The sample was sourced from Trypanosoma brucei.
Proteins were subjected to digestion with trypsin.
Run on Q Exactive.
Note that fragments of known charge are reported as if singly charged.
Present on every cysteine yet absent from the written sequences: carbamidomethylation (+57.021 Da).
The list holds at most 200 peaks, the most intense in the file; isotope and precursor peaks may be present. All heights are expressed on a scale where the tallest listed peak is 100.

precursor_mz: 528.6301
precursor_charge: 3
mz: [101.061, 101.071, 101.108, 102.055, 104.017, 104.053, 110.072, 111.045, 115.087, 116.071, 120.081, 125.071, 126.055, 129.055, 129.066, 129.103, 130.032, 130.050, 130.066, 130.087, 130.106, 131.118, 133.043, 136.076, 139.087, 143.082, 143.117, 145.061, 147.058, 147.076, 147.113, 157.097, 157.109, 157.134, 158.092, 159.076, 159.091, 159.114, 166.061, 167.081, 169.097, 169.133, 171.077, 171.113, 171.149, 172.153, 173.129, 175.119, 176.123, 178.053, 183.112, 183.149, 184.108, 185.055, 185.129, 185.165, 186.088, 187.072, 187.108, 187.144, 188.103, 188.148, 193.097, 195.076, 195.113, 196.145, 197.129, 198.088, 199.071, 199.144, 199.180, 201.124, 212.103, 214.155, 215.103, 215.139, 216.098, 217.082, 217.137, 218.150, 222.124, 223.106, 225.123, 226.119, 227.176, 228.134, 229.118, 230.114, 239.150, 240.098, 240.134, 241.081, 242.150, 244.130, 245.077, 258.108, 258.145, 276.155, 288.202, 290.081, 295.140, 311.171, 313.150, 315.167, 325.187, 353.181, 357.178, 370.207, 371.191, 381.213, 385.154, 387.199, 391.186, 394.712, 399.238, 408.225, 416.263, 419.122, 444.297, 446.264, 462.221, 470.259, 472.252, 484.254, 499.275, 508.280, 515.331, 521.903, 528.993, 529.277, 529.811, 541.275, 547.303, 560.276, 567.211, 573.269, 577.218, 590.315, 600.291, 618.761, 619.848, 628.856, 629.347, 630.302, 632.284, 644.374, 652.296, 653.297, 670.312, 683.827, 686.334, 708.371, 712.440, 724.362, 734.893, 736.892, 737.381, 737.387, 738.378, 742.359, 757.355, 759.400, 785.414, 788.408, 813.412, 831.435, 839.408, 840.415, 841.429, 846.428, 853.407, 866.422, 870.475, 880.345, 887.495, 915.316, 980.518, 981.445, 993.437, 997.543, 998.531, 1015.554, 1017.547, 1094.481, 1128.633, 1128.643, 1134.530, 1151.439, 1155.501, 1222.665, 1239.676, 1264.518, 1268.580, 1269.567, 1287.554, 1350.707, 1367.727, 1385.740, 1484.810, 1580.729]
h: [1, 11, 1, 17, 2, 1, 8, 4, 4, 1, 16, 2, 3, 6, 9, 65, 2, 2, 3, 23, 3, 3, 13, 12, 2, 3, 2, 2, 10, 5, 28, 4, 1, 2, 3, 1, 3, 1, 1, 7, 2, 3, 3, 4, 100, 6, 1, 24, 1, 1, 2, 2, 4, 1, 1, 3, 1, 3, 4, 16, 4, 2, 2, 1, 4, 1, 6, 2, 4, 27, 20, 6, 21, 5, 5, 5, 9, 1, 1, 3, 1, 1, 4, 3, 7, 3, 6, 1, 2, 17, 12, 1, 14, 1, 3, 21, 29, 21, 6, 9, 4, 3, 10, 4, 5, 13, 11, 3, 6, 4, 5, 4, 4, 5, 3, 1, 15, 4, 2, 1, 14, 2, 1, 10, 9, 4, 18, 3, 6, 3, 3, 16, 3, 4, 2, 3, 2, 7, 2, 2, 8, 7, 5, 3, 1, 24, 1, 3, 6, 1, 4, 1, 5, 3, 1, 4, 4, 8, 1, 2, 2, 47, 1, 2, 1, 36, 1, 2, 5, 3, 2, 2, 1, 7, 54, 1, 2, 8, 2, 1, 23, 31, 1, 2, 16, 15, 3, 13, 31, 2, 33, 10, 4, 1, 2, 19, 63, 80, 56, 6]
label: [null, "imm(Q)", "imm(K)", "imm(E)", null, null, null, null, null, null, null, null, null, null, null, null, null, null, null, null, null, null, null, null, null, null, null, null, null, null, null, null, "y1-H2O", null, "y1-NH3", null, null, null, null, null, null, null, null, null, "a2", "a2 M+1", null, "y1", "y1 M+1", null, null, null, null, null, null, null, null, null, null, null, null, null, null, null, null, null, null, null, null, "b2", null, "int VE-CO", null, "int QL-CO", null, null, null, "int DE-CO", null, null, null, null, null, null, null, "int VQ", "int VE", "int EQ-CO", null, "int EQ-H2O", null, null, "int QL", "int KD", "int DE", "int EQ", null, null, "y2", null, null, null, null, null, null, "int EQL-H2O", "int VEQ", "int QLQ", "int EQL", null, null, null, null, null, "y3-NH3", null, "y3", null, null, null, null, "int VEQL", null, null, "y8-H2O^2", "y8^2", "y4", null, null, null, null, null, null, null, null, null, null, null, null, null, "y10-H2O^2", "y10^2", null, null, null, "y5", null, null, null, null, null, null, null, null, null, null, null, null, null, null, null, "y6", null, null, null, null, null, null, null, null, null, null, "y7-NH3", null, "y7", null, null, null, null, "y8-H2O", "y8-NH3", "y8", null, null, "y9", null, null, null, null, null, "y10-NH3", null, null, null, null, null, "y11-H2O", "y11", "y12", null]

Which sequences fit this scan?
VVEQLQKDEVQLR [0.99]